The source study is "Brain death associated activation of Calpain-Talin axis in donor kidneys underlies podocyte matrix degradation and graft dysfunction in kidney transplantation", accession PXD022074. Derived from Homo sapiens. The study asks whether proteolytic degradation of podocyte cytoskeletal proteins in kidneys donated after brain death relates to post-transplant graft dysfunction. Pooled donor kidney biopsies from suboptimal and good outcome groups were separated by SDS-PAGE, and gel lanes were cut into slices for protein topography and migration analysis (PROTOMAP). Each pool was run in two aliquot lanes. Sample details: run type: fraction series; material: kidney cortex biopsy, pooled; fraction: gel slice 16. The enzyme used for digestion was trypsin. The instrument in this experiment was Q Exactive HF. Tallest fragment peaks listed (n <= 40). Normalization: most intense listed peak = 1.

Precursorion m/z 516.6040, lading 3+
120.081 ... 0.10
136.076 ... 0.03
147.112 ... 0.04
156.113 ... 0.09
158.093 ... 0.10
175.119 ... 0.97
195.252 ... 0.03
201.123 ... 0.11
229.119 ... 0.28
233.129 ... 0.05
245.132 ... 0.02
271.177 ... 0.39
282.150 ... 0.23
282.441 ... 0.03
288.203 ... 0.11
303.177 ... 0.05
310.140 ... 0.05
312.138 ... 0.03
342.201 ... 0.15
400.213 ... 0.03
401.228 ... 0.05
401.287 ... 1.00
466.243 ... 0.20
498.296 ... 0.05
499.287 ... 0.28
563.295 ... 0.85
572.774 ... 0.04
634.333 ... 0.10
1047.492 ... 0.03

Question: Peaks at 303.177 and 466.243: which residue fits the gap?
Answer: A gap of 163.066 fits tyrosine (Y), residue mass 163.063.

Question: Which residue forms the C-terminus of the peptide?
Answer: Arginine, R.

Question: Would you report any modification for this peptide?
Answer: Nope.

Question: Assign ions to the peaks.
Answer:
- 175.119: y1
- 563.295: y5
- 282.150: y5^2
- 466.243: y4
- 120.081: immonium F
- 634.333: y6
- 158.093: y1-NH3
- 303.177: y3
- 310.140: internal PPD
- 572.774: y11^2
- 1047.492: y10
- 136.076: immonium Y

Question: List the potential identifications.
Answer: KKFPPDNSAPYGAR
ID confidence: 0.99
Close rivals: none

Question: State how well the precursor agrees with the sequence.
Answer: Calculated m/z 516.6037 implies an error of +0.6 ppm.

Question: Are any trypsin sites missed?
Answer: 2 skipped, after K1 and K2.